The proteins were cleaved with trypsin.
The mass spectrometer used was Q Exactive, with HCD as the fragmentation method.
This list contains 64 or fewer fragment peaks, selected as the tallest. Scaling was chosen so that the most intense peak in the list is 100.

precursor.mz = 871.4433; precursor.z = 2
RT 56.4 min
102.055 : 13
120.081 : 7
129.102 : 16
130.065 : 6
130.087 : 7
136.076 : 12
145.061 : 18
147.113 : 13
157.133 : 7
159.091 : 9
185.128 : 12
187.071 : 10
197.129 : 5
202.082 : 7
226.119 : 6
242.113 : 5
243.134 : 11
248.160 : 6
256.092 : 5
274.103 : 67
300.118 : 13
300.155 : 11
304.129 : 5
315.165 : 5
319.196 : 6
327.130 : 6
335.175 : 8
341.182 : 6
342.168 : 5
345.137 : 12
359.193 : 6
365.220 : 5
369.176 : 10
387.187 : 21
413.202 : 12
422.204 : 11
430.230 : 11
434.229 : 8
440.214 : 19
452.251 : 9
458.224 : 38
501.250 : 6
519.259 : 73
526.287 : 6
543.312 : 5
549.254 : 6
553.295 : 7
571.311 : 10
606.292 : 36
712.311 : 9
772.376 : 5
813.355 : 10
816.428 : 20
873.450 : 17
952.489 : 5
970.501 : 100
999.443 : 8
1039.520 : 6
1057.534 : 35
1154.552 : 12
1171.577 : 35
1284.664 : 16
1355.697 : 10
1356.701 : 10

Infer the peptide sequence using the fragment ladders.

For precursor m/z 871.4433 and charge 2+: neutral mass 1740.872 Da.

Take water plus a proton (19.018) as the start and read the y series from the C-terminus:
y1 147.113: +128.095 = K
y3 335.175: +188.062 = perhaps G + M, or S + T (order unknown)
y4 422.204: +87.029 = S
y5 519.259: +97.055 = P
y6 606.292: +87.033 = S
y8 816.428: +210.136 = perhaps L/I + P (order unknown)
y9 873.450: +57.022 = G
y10 970.501: +97.051 = P
y11 1057.534: +87.033 = S
y12 1171.577: +114.043 = N
y13 1284.664: +113.087 = L/I
y14 1355.697: +71.033 = A
Last y -> MH+ (whole peptide): 386.18 = a gap (residues unknown)

b fragments, read from the N-terminus, starting with one proton (1.007):
b2 145.061: +144.054 = perhaps G + S (order unknown)
b3 274.103: +129.042 = E
b4 387.187: +113.084 = L/I
b5 458.224: +71.037 = A
b6 571.311: +113.087 = L/I
b8 772.376: +201.065 = perhaps N + S (order unknown)

Combined: <gap 144.054>ELALNSPG<gap 210.136>SPS<gap 188.062>K. These steps give only the mass of each gap. Read L as L or I.

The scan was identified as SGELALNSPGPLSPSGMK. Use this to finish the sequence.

SG accounts for the 144.054 gap (calc. 144.053).
PL accounts for the 210.136 gap (calc. 210.137).
GM accounts for the 188.062 gap (calc. 188.062).
Its calculated mass is 1740.872 Da, and the precursor gives 1740.872.

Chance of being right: 99%
Annotation: 102.055 E immonium | 129.102 y(1)-18 | 130.087 y(1)-17 | 145.061 b(2) | 147.113 y(1) | 157.133 internal LA-28 | 185.128 internal LA | 187.071 internal GE | 202.082 internal NS | 242.113 internal SPG | 243.134 internal EL | 256.092 b(3)-18 | 274.103 b(3) | 300.155 internal GEL | 315.165 internal LNS | 335.175 y(3) | 359.193 a(4) | 365.220 internal PGPL | 369.176 b(4)-18 | 387.187 b(4) | 422.204 y(4) | 430.230 a(5) | 440.214 b(5)-18 | 452.251 internal PGPLS | 458.224 b(5) | 501.250 y(5)-18 | 519.259 y(5) | 543.312 a(6) | 553.295 b(6)-18 | 571.311 b(6) | 606.292 y(6) | 772.376 b(8) | 816.428 y(8) | 873.450 y(9) | 952.489 y(10)-18 | 970.501 y(10) | 1039.520 y(11)-18 | 1057.534 y(11) | 1154.552 y(12)-17 | 1171.577 y(12) | 1284.664 y(13) | 1355.697 y(14) | 1356.701 y(14) isotope